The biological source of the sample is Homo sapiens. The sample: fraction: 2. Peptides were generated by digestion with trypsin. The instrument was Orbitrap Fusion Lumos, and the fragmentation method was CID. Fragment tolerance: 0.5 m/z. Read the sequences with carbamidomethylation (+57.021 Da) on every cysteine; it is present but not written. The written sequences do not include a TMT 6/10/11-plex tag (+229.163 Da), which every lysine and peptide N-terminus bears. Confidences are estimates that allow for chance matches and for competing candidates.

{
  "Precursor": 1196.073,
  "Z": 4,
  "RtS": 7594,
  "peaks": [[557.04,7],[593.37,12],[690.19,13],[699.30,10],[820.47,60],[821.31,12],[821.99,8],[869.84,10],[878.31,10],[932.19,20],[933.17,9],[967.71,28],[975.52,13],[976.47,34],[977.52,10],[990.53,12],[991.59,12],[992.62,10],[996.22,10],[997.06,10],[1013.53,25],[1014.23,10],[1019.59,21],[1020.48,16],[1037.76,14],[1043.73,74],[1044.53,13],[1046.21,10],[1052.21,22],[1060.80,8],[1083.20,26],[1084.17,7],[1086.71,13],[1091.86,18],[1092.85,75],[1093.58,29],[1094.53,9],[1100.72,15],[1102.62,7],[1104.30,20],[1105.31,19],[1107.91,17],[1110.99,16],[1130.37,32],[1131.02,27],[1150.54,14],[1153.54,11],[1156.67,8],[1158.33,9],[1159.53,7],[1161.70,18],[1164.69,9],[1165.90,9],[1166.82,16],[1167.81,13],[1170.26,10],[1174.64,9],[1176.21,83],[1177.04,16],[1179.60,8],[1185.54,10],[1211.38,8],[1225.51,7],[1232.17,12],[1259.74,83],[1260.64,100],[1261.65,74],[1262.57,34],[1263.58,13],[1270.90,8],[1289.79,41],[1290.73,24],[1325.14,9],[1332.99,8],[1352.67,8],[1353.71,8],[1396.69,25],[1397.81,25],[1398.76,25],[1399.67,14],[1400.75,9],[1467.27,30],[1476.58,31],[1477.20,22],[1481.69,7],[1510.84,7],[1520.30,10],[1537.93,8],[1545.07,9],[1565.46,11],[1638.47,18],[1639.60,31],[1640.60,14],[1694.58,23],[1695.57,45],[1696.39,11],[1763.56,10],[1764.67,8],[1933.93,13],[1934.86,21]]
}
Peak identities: 990.53 -> y9, 1259.74 -> y12 +PAT, 1396.69 -> y13 +H, 975.52 -> b7, 557.04 -> b8++ +H, 1225.51 -> b9 +I, 996.22 -> b15++, 1397.81 -> y13 isotope
Best match: EPGEYAVHIMCDDEDIKDSPYMAFIHPATGGYNPDLVR [strong]
PTMs: only the fixed ones
Formula: C206[13C]8H320N50[15N]2O66S3
Calculated mass: 4780.2653 Da
Matched intensity: 9%
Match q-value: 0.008
Residues the ladder does not order: E1-V7, M10-D15, I16-I25, P27-T29, G30-R38